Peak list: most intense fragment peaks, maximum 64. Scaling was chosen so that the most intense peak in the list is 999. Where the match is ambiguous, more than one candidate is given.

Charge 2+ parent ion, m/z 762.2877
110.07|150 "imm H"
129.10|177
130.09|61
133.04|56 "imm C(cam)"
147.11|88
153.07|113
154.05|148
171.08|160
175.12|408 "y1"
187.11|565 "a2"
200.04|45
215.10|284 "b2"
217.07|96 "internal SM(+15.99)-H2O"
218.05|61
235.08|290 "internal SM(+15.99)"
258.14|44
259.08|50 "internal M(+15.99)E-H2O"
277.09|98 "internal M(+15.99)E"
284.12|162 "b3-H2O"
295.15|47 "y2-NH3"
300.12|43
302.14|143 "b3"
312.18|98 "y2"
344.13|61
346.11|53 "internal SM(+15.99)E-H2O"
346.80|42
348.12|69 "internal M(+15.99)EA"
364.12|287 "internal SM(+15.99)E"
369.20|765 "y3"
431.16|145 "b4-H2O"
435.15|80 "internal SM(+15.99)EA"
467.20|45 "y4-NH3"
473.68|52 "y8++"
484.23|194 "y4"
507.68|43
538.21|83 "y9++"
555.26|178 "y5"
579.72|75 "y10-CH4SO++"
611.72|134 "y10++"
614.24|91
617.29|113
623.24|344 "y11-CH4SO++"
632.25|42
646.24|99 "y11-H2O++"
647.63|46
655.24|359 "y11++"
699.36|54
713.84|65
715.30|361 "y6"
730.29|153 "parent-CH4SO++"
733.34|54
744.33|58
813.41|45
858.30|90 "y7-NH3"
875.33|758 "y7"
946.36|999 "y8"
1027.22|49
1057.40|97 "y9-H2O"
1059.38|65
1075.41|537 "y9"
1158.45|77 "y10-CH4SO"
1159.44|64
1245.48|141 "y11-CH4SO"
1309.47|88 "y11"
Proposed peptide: DVSM(+15.99)EAC(+57.02)C(+57.02)ADGHR (prob. 99%)
Formula: C56H90N20O24S3 | Cleavages seen: 11 of 12 | Measured neutral mass: 1522.561 Da | Order not fixed by the main ion series: D1-V2

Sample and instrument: Digestion was done with trypsin. MS/MS acquired on Q Exactive HF-X.